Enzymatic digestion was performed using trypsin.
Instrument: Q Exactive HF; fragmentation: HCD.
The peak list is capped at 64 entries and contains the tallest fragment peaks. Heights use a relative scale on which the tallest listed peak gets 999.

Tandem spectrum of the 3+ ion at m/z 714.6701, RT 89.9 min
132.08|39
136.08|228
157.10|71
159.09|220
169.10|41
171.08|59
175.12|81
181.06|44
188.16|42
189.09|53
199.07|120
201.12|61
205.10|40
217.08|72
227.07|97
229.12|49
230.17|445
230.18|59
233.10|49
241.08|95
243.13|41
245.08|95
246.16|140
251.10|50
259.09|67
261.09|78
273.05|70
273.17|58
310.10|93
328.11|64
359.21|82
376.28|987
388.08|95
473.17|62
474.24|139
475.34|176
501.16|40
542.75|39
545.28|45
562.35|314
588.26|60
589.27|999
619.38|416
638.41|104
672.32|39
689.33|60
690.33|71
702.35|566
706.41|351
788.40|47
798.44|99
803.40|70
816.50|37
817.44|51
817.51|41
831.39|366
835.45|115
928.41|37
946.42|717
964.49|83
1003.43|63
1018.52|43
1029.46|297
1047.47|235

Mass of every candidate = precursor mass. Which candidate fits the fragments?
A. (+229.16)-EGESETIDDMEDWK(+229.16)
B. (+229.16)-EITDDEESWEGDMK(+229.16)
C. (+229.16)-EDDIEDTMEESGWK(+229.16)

The answer is C. In terms of matched b and y ions, the counts are 4 for A, 3 for B and 13 for C.

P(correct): 99%
Ions assigned:
376.28  y1
562.35  y2
619.38  y3
706.41  y4
835.45  y5
964.49  y6
359.21  b1
474.24  b2
589.27  b3
702.35  b4
831.39  b5
946.42  b6
1047.47  b7
273.17  y2-NH3++
817.44  y5-H2O
928.41  b6-H2O
1029.46  b7-H2O
803.40  a5
189.09  int. DT-CO
199.07  int. DT-H2O
201.12  int. DI-CO
205.10  int. TM-CO
217.08  int. DT
227.07  int. ED-H2O
229.12  int. DI
233.10  int. TM
241.08  int. EE-H2O
243.13  int. IE
245.08  int. ED
259.09  int. EE
261.09  int. ME
159.09  imm(W)
230.17  intact tag